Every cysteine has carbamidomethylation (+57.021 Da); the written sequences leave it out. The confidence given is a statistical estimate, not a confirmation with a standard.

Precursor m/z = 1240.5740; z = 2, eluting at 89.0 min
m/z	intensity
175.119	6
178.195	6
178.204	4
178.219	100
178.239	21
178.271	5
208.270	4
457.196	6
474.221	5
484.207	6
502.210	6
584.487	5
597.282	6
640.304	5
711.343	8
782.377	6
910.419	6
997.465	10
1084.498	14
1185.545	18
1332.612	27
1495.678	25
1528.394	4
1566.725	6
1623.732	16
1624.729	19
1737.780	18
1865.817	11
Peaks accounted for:
175.119,y(1) +R
640.304,y(6)
711.343,y(7) +A
782.377,y(8) +A
997.465,y(11) +SGA
1084.498,y(12) +S
1185.545,y(13) +T
1332.612,y(14) +F
1495.678,y(15) +Y
1566.725,y(16) +A
1623.732,y(17) +G
1737.780,y(18) +N
502.210,b(5)
484.207,b(5)-H2O
597.282,b(6)-H2O
474.221,a(5)
1624.729,y(17) isotope
Call: SEGDLLQNGAYFTSSGAAASGSYAR
Probability correct: 0.99
Calculated mass: 2479.1252 Da; Precursor error: +3.3 ppm; Share of listed intensity explained: 54%; Bonds covered: 13 of 24; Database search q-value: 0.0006; Protein: Probable pectate lyase 1 (At1g04680, Q940Q1); Residues: 375-399; Measured neutral mass: 2479.133 Da

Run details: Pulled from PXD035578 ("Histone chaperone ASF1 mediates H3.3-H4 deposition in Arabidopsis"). The sample originates from Arabidopsis thaliana. enzyme=trypsin. Fragmentation type: HCD.